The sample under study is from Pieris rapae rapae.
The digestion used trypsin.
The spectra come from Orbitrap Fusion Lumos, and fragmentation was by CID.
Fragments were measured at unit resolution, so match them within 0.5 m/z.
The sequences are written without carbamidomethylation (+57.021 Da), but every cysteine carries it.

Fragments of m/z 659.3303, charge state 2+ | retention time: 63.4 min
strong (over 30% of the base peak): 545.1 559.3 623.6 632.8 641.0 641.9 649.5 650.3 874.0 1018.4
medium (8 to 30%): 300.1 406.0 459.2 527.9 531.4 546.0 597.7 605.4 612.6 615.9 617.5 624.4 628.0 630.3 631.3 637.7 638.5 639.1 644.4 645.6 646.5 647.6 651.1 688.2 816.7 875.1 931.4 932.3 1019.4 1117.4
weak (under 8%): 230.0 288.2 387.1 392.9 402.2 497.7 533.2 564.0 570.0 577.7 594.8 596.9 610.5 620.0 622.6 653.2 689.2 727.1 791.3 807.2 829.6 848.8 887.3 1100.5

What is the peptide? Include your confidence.
SIVSGWNDGNIR
Conf.: 99%
Not ruled out: none

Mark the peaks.
y2+ 288.2, b3+ 300.1, b4+ 387.1, y3+ 402.2, y4+ 459.2, y10++ 559.3, y11++ 615.9, b6+ 630.3, y6+ 688.2, y6+ iso1 689.2, y8+ 931.4, y8+ iso1 932.3, y9+ 1018.4, y9+ iso1 1019.4, y10-NH3+ 1100.5, y10+ 1117.4

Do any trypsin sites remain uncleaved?
The peptide contains none.

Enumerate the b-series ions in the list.
b3, b4 and b6.

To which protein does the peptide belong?
Cilia- and flagella-associated protein 52 (PIBRA_LOCUS979, A0A9P0SLT3, Pieris brassicae), residues 426 to 437; the same sequence is also encoded elsewhere (other genes: 1).

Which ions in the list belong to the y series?
y2, y3, y4, y6, y8, y9, y10 and y11.